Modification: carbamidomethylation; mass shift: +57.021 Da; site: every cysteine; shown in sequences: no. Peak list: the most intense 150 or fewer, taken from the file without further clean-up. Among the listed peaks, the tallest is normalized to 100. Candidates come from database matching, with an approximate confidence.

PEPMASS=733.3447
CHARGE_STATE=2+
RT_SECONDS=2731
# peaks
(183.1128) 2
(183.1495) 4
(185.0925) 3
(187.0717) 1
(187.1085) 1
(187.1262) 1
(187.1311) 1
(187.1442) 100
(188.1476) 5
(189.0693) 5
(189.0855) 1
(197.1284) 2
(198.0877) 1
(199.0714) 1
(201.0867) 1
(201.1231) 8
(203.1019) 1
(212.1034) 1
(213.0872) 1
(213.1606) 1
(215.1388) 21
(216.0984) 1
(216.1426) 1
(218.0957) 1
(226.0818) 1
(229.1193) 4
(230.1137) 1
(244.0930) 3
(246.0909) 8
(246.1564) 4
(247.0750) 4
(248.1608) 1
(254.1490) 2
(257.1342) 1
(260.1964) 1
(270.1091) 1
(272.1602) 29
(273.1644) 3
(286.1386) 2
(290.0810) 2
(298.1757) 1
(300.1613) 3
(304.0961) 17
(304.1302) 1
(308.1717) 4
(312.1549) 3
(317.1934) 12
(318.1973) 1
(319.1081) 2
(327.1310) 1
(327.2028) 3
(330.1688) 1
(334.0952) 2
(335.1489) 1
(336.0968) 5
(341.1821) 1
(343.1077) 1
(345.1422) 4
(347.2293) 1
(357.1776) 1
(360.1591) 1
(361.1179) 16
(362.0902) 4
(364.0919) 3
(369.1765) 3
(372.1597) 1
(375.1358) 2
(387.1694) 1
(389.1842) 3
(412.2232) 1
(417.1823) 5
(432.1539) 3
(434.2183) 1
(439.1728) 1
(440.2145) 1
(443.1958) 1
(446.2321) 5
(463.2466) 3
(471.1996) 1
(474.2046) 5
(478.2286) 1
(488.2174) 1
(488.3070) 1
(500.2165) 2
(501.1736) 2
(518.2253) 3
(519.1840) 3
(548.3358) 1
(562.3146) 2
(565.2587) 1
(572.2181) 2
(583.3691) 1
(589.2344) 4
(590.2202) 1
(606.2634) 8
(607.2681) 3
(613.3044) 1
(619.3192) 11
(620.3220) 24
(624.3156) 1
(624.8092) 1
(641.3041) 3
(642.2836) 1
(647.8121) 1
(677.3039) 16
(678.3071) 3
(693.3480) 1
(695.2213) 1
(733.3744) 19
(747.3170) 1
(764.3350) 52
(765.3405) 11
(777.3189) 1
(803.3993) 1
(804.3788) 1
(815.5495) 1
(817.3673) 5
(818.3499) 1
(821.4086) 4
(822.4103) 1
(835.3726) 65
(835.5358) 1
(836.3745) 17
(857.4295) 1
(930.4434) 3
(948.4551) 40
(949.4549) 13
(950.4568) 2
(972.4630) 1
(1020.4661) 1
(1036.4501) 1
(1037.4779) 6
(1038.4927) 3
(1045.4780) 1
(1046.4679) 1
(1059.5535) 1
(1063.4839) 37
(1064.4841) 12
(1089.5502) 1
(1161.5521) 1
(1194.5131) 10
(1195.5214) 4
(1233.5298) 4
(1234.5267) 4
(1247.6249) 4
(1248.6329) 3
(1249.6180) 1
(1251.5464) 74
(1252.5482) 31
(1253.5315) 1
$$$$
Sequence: TIGMDLASACEAAR (prob. 99%)
Modified residues: only the fixed ones | Formula: C58H100N18O22S2 | Calculated monoisotopic mass: 1464.6701 Da | Error: +3.2 ppm | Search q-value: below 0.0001 | Protein match: Uncharacterized protein (LMXM_29_2390, E9B112) | Position in protein: 487-500 | Protein's organism: Leishmania mexicana | Observed mass: 1464.675 Da | Order taken from the database: T1-I2, A13-R14
Assigned peaks: 187.1442: a2 | 1251.5464: y12 | 835.3726: y8 | 764.3350: y7 | 948.4551: y9 | 1063.4839: y10 | 1252.5482: y12 isotope | 272.1602: b3 | 215.1388: b2 | 304.0961: internal-GMD | 836.3745: y8 isotope | 677.3039: y6 | 361.1179: internal-ACE | 949.4549: y9 isotope | 317.1934: y3 | 1064.4841: y10 isotope | 765.3405: y7 isotope | 1194.5131: y11 | 606.2634: y5 | 201.1231: internal-DL-CO | 417.1823: internal-IGMD | 188.1476: a2 isotope | 817.3673: y8-H2O | 189.0693: internal-GM | 446.2321: y4 | 229.1193: internal-DL | 1195.5214: y11 isotope | 1234.5267: y12-NH3 | 1233.5298: y12-H2O | 589.2344: y5-NH3 | 246.1564: y2 | 247.0750: internal-MD | 518.2253: b5 | 678.3071: y6 isotope | 273.1644: b3 isotope | 930.4434: y9-H2O | 607.2681: y5 isotope | 432.1539: internal-ACEA | 254.1490: b3-H2O | 290.0810: internal-CE | 197.1284: b2-H2O | 950.4568: y9 2nd isotope | 500.2165: b5-H2O | 319.1081: internal-SAC | 818.3499: y8-NH3 | 1045.4780: y10-H2O | 212.1034: internal-ASA-H2O | 216.1426: b2 isotope | 201.0867: internal-EA | 360.1591: internal-MDL | 230.1137: internal-ASA | 343.1077: internal-ACE-H2O | 318.1973: y3 isotope | 613.3044: b6-H2O

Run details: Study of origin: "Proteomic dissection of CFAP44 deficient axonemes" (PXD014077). Species sampled: Leishmania mexicana MHOM/GT/2001/U1103. Conditions of this sample: strain: MHOM/GT/2001/U1103 Cas9 T7; material: flagellar skeletons (axonemes) of promastigotes; genotype: parental (Cas9 T7); extract: detergent- and salt-insoluble flagellar skeleton fraction. Cleaved with trypsin. Acquisition details: instrument Q Exactive, fragmentation HCD.